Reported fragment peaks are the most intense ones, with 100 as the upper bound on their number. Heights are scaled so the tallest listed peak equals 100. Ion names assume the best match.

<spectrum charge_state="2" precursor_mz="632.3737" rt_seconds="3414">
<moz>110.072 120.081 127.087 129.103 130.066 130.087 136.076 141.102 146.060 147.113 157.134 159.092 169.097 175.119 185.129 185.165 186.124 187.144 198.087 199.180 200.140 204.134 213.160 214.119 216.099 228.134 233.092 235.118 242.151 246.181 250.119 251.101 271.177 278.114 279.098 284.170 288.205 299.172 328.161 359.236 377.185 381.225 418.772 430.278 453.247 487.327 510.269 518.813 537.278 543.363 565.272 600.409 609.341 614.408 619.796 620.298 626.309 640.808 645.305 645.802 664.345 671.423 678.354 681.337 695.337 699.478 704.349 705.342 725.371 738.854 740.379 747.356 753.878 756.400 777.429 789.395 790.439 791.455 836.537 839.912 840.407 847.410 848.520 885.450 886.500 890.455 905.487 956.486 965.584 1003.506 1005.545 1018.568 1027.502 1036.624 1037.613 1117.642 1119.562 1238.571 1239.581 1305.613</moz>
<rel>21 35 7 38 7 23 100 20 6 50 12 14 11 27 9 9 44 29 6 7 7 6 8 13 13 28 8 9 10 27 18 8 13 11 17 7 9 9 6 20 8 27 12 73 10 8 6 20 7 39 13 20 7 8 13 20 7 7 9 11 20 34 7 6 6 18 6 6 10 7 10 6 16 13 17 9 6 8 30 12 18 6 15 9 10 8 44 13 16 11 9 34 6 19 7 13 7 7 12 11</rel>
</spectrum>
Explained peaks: 147.113 -> y_1+; 905.487 -> b_9+; 129.103 -> y_1-H2O+; 1018.568 -> b_10+; 836.537 -> y_7+; 228.134 -> b_3+; 246.181 -> y_2+; 130.087 -> y_1-NH3+; 110.072 -> imm(H); 664.345 -> b_7+; 518.813 -> y_9++; 600.409 -> y_5+; 1036.624 -> y_9+; 699.478 -> y_6+; 777.429 -> b_8+; 965.584 -> y_8+; 1117.642 -> b_11+; 565.272 -> b_6+; 271.177 -> a_4+; 418.772 -> y_7++; 242.151 -> int(GIA); 453.247 -> b_9++; 299.172 -> b_4+; 487.327 -> y_4+; 200.140 -> a_3+; 537.278 -> a_6+
Interpretation: GGIAEHVLQIVK
How sure: 99%
Mods: none
Precursor error: -1.4 ppm
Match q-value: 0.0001
Observed mass: 1262.733 Da
Order not fixed by the main ion series: G1-I3

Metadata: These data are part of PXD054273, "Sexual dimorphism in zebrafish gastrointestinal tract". The analysed material came from Danio rerio. Sample details: material: gastrointestinal tract. Enzyme used for proteolysis: trypsin. The peptide ions were fragmented by HCD; the mass spectrometer was Q Exactive HF.